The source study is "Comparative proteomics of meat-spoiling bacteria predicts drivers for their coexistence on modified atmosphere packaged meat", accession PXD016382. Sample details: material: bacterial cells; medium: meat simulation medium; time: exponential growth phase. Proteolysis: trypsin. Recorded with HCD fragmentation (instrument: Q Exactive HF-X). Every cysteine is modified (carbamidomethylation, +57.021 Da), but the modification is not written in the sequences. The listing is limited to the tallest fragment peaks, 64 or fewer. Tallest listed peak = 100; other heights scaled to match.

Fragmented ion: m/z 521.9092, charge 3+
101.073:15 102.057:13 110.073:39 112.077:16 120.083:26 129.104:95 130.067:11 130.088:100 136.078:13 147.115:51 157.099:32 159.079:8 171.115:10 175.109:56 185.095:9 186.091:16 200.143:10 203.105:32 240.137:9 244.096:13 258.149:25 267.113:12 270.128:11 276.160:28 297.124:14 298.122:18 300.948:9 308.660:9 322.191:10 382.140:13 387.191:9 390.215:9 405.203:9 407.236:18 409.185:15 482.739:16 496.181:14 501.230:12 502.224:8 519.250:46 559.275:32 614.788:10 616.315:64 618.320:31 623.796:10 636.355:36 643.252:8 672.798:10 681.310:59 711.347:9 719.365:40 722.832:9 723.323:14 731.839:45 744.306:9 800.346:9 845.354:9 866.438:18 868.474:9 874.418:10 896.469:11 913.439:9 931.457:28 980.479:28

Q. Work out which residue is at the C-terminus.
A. Residue: lysine (K).

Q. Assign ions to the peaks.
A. [(102.06, "immonium E"), (110.07, "immonium H"), (120.08, "immonium F"), (129.10, "y(1)-H2O"), (130.09, "y(1)-NH3"), (147.12, "y(1)"), (175.11, "a(2)"), (185.10, "b(2)-H2O"), (203.11, "b(2)"), (244.10, "int(NE)"), (258.15, "y(2)-H2O"), (267.11, "int(EH)"), (276.16, "y(2)"), (382.14, "int(DEH)"), (387.19, "y(3)-H2O"), (405.20, "y(3)"), (502.22, "y(4)-NH3"), (519.25, "y(4)"), (559.28, "y(9) 2+"), (614.79, "y(10)-H2O 2+"), (618.32, "y(5)"), (623.80, "y(10) 2+"), (672.80, "y(11)-NH3 2+"), (681.31, "y(11) 2+"), (719.37, "y(6)"), (722.83, "y(12)-H2O 2+"), (723.32, "y(12)-NH3 2+"), (731.84, "y(12) 2+"), (845.35, "b(7)"), (866.44, "y(7)"), (980.48, "y(8)")]

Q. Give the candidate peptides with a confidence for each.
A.
  TTDEHNFTVNEEK	99%

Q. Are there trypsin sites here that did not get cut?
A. No site was missed.

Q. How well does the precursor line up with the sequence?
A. The expected m/z is 521.9022, making the error +13.3 ppm.

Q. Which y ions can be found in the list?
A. y1, y2, y3, y4, y5, y6, y7, y8, y9, y10, y11 and y12.